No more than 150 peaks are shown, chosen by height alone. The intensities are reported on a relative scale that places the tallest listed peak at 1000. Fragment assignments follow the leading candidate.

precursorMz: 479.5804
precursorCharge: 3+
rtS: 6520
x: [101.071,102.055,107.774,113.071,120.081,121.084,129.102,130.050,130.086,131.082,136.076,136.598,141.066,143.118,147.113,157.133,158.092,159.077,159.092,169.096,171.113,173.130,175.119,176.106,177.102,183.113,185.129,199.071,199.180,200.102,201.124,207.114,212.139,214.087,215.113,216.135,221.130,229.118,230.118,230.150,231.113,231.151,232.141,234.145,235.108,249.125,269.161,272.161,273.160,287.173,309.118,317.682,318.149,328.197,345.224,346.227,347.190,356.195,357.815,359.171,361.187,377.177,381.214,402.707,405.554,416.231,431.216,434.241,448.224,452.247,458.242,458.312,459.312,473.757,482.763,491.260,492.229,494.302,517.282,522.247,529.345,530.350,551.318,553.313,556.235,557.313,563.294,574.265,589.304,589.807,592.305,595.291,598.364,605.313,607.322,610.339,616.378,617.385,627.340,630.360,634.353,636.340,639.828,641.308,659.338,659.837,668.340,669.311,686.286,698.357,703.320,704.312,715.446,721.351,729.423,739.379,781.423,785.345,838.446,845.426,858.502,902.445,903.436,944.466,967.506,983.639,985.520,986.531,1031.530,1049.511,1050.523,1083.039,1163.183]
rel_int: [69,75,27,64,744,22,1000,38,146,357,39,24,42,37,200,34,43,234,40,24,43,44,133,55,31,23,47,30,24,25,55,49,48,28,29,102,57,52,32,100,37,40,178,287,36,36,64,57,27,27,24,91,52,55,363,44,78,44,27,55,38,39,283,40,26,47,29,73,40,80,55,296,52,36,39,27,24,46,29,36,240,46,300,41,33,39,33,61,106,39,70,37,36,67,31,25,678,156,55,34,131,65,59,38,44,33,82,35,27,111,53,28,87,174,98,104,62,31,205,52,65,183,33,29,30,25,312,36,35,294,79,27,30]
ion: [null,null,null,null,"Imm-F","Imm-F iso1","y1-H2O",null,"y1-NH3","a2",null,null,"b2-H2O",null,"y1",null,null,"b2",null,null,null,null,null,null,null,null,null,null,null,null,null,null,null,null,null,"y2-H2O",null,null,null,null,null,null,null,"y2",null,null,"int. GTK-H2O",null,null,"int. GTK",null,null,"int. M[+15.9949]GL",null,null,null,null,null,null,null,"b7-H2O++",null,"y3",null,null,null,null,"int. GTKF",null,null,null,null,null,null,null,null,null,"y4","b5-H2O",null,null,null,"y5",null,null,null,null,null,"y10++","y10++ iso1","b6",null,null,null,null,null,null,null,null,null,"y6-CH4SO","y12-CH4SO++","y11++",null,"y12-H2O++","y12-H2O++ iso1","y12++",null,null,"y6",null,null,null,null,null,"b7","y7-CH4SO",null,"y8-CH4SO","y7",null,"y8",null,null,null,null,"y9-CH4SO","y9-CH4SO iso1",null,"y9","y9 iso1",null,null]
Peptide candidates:
#1 TGTKFGFM[+15.9949]GLFSK	99%
Modified residues: oxidation on M8 | Error: +1.7 ppm | Share of listed intensity explained: 51% | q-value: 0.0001 | From protein: Dihydrolipoyllysine-residue succinyltransferase component of 2-oxoglutarate dehydrogenase complex, mitochondrial (KGD2, P19262) | Species: Saccharomyces cerevisiae | Residues whose order the peaks leave open: none

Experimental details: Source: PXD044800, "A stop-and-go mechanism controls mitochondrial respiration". The origin of the sample is Saccharomyces cerevisiae. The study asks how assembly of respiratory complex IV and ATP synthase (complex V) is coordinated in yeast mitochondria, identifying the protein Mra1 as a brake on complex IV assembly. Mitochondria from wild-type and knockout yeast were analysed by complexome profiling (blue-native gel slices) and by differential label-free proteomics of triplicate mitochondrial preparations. Sample conditions: material: mitochondria. Digestion enzyme: trypsin. The data come from Orbitrap Exploris 480.